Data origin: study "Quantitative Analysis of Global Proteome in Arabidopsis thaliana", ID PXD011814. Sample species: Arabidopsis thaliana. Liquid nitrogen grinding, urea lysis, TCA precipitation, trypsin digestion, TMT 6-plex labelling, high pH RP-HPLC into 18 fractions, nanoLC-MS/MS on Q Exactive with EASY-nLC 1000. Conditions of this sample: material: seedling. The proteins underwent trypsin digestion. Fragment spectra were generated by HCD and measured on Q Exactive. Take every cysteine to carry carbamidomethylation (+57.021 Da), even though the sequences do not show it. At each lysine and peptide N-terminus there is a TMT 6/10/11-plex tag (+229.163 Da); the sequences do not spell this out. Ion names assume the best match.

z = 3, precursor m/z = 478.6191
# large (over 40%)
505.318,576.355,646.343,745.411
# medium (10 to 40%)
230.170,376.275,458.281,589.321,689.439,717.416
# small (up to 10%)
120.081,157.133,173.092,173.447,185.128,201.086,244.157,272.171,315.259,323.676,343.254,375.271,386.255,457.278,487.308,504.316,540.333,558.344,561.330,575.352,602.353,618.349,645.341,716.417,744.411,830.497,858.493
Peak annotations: y1 376.275 | y2 505.318 | y3 576.355 | y4 689.439 | b1 343.254 | b2 458.281 | b3 589.321 | b4 646.343 | b5 745.411 | b6 858.493 | y2-18 487.308 | y2-18(2+) 244.157 | y3-18 558.344 | a1 315.259 | a3 561.330 | a4 618.349 | a5 717.416 | a6 830.497 | LA-28 internal 157.133 | AE-28 internal 173.092 | LA internal 185.128 | AE internal 201.086 | whole tag 230.170
Top candidate: IDMGVLAEK (prob. 99%)
Chemical formula: C58[13C]8H114N12[15N]2O18S
Calculated mass: 1432.8365 Da
Matched intensity: 95%
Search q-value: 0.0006
Taxon: Arabidopsis thaliana
Observed mass: 1432.835 Da